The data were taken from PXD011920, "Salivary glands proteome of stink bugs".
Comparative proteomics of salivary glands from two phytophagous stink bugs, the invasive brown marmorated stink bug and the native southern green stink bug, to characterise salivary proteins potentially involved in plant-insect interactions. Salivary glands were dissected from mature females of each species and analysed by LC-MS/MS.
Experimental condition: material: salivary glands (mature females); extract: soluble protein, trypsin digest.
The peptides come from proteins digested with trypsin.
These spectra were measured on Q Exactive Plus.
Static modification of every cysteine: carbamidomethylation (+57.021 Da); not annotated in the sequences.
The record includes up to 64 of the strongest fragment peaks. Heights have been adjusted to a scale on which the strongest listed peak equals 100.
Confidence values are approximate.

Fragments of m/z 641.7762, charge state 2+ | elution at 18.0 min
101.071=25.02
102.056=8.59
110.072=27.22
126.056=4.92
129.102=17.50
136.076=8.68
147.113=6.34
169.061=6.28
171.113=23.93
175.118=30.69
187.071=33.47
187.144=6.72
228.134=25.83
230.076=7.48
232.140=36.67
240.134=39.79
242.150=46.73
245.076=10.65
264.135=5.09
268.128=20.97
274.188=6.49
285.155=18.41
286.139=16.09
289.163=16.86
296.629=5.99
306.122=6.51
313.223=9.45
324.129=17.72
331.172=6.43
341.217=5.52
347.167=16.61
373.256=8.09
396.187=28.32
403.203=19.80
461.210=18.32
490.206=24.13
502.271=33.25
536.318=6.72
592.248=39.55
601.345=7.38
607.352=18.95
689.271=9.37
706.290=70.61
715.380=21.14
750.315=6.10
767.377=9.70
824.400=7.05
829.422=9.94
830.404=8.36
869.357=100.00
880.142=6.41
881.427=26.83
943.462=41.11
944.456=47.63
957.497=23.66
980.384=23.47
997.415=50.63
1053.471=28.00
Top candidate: EGVQYNMNDGR, 99%
Modified residues: none | Chemical formula: C51H79N17O20S | Calculated mass: 1281.5408 Da | Precursor error: -2.3 ppm | Explained intensity: 52% | Bond coverage: 9 of 10 | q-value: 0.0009 | Precursor neutral mass: 1281.538 Da | Stretches of unproven order: E1-G2
Matched peaks:
101.071=25.02 = imm Q
102.056=8.59 = a1+
110.072=27.22 = ?
126.056=4.92 = ?
129.102=17.50 = ?
136.076=8.68 = imm Y
147.113=6.34 = ?
169.061=6.28 = b2-H2O+
171.113=23.93 = ?
175.118=30.69 = y1+
187.071=33.47 = b2+
187.144=6.72 = ?
228.134=25.83 = internal VQ
230.076=7.48 = internal ND
232.140=36.67 = y2+
240.134=39.79 = ?
242.150=46.73 = ?
245.076=10.65 = ?
264.135=5.09 = ?
268.128=20.97 = b3-H2O+
274.188=6.49 = ?
285.155=18.41 = internal GVQ
286.139=16.09 = b3+
289.163=16.86 = ?
296.629=5.99 = y5++
306.122=6.51 = ?
313.223=9.45 = ?
324.129=17.72 = ?
331.172=6.43 = ?
341.217=5.52 = ?
347.167=16.61 = y3+
373.256=8.09 = ?
396.187=28.32 = b4-H2O+
403.203=19.80 = ?
461.210=18.32 = y4+
490.206=24.13 = y8-H2O++
502.271=33.25 = ?
536.318=6.72 = ?
592.248=39.55 = y5+
601.345=7.38 = ?
607.352=18.95 = ?
689.271=9.37 = y6-NH3+
706.290=70.61 = y6+
715.380=21.14 = ?
750.315=6.10 = ?
767.377=9.70 = ?
824.400=7.05 = ?
829.422=9.94 = ?
830.404=8.36 = ?
869.357=100.00 = y7+
880.142=6.41 = ?
881.427=26.83 = ?
943.462=41.11 = ?
944.456=47.63 = ?
957.497=23.66 = ?
980.384=23.47 = y8-NH3+
997.415=50.63 = y8+
1053.471=28.00 = ?